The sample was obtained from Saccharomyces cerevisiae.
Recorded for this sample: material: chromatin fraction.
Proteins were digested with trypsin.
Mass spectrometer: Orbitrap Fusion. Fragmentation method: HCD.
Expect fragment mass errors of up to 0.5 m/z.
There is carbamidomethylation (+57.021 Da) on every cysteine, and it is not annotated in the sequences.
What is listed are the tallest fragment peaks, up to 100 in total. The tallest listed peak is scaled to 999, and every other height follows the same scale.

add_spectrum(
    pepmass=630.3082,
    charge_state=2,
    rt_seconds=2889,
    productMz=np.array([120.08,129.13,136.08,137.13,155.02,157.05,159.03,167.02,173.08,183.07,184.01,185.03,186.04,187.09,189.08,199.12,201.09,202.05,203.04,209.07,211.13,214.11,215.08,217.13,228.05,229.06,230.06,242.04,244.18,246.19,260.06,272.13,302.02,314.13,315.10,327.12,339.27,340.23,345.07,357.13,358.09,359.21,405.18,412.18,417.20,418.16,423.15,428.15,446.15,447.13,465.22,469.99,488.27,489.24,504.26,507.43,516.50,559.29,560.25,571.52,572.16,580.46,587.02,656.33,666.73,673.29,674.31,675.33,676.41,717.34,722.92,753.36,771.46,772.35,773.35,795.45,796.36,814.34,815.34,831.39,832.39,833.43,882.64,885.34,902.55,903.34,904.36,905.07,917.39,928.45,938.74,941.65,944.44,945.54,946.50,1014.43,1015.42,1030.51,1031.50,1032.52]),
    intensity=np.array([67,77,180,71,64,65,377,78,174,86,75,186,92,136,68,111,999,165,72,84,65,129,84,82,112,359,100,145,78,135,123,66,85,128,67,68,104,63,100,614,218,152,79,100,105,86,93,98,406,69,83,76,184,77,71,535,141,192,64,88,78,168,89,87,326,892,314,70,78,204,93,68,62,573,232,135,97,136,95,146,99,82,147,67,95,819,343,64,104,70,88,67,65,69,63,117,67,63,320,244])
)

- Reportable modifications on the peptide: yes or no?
  Yes. Modification list: a heavy SILAC label on R10.

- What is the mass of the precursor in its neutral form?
  The calculation (m/z − 1.00728) × 2 returns 1258.602 Da.

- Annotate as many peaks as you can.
  y_1 +R[Label:13C(6)15N(4)] 185.03
y_2 +C 345.07
y_3 +T 446.15
y_4 +I 559.29
y_5 +N 673.29
y_6 +V 772.35
y_7 +M 903.34
y_8 +Q 1031.50
b_2 +DL 229.06
b_3 +Q 357.13
b_4 +M 488.27
b_7 +VNI 814.34
y_1-H2O 167.02
y_2-H2O 327.12
y_3-H2O 428.15
y_7-H2O 885.34
y_8-NH3 1014.43
b_2-H2O 211.13
a_2 201.09
y_3 13C 447.13
b_4 13C 489.24
y_4 13C 560.25
y_5 13C 674.31
y_6 13C 773.35
y_7 13C 904.36
y_8-NH3 13C 1015.42
y_8 13C 1032.52

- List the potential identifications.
  DLQMVNITCR[Label:13C(6)15N(4)]
Assignment confidence: 99%
Alternatives: none in contention

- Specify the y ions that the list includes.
  y1, y2, y3, y4, y5, y6, y7 and y8.

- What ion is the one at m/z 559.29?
  The ion at m/z 559.29 is y_4, corresponding to the last 4 residues (ITCR), charge 1+.